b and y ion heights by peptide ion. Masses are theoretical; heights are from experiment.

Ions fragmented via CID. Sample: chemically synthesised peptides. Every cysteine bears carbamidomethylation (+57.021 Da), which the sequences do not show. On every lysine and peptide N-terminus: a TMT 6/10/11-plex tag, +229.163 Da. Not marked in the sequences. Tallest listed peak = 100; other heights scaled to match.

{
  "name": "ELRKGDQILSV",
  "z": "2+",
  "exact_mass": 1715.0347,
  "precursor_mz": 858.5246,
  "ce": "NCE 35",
  "mass": [359.21, 472.30, 521.84, 544.83, 559.34, 579.36, 622.88, 628.40, 643.39, 679.42, 699.93, 756.47, 799.99, 985.66, 1088.65, 1157.70, 1244.75, 1357.84, 1398.85],
  "h": [5, 1, 3, 1, 4, 100, 1, 5, 29, 43, 40, 67, 34, 1, 2, 16, 2, 3, 1],
  "label": ["b1", "b2", "b5++", "y8++", "y5", "b6++", "y9++", "b3", "b7++", "y10++", "b8++", "b9++", "b10++", "b4", "y8", "b6", "y9", "y10", "b8"]
}

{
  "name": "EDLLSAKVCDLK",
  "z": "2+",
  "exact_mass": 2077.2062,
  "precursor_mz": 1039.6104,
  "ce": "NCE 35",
  "mass": [359.21, 376.28, 474.24, 489.36, 587.32, 604.39, 608.37, 610.88, 646.39, 657.91, 689.91, 700.41, 737.92, 746.45, 764.42, 787.44, 795.43, 802.99, 851.98, 858.48, 860.51, 863.49, 1215.73, 1220.74, 1291.78, 1314.80, 1378.81, 1474.83, 1491.90, 1589.86, 1604.98, 1702.94, 1720.01],
  "h": [6, 12, 38, 79, 19, 6, 2, 3, 3, 2, 10, 20, 2, 8, 18, 11, 57, 51, 13, 5, 26, 17, 18, 19, 14, 17, 36, 4, 12, 100, 27, 12, 6],
  "label": ["b1", "y1", "b2", "y2", "b3", "y3", "b7++", "y6++", "y7++", "b8++", "y8++", "b4", "b9++", "y9++", "y4", "b5", "b10++", "y10++", "b11++", "b6", "y11++", "y5", "b7", "y6", "y7", "b8", "y8", "b9", "y9", "b10", "y10", "b11", "y11"]
}

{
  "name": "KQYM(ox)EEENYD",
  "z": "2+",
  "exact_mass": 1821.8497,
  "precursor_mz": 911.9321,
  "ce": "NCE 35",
  "mass": [577.82, 587.43, 642.34, 669.24, 706.86, 715.49, 763.88, 798.28, 845.41, 878.55, 1025.59, 1154.63, 1236.44, 1283.67, 1412.71, 1526.76],
  "h": [11, 13, 24, 2, 40, 11, 100, 2, 61, 11, 5, 5, 1, 4, 4, 1],
  "label": ["b5++", "b1", "b6++", "y5", "b7++", "b2", "b8++", "y6", "b9++", "b3", "b4", "b5", "y9", "b6", "b7", "b8"]
}

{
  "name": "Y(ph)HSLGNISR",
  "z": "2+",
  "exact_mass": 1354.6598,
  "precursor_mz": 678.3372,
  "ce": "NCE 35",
  "mass": [245.14, 262.15, 273.65, 330.20, 373.71, 375.24, 405.69, 434.20, 442.24, 473.20, 489.28, 491.22, 546.30, 547.77, 591.28, 610.26, 659.38, 697.29, 746.42, 810.37, 867.40, 883.47, 981.44, 1094.52, 1181.56],
  "h": [9, 28, 16, 5, 20, 29, 11, 14, 9, 100, 34, 61, 83, 52, 40, 66, 98, 11, 49, 61, 43, 95, 72, 55, 54],
  "label": ["y4++", "y2", "y5++", "y6++", "y7++", "y3", "b4++", "b5++", "y8++", "b1", "y4", "b6++", "y5", "b7++", "b8++", "b2", "y6", "b3", "y7", "b4", "b5", "y8", "b6", "b7", "b8"]
}

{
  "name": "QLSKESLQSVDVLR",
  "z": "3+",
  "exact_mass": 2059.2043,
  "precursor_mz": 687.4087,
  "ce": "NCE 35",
  "mass": [288.20, 358.23, 387.27, 458.31, 471.31, 502.30, 508.79, 522.83, 558.34, 566.34, 601.37, 622.88, 730.43, 751.94, 779.96, 795.46, 816.46, 837.48, 852.00, 887.01, 929.54, 943.55, 1016.57, 1145.62],
  "h": [1, 6, 23, 4, 3, 2, 4, 15, 2, 8, 2, 12, 9, 2, 3, 10, 3, 100, 17, 17, 4, 14, 6, 2],
  "label": ["y2", "b1", "y3", "b4++", "b2", "y4", "y9++", "b5++", "b3", "b6++", "y5", "b7++", "b9++", "y11++", "b10++", "y12++", "y7", "b11++", "y13++", "b12++", "y8", "b13++", "y9", "y10"]
}